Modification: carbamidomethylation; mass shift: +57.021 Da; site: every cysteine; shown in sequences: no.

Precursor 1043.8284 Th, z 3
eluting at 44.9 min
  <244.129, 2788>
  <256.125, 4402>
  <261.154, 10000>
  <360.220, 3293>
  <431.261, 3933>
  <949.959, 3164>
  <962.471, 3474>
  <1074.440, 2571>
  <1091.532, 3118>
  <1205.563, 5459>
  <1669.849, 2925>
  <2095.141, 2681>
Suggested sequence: SSVNNSNNNSTITQTAYKNENSTTQAVNK, low, 60%
Marked peaks:
244.129  y2-NH3+
256.125  b3-H2O+
261.154  y2+
360.220  y3+
431.261  y4+
962.471  y9+
1091.532  y10+
1205.563  y11+

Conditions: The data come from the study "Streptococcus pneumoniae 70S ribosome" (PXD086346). The sample was taken from Streptococcus pneumoniae TIGR4. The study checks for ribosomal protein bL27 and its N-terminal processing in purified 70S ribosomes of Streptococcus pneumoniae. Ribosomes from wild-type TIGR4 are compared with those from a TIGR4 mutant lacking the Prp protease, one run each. Experimental condition: strain: TIGR4; material: purified 70S ribosome; extract: in-gel trypsin digest, three gel slices. Proteins were cut into peptides with trypsin. The experiment used Q Exactive HF as its mass spectrometer.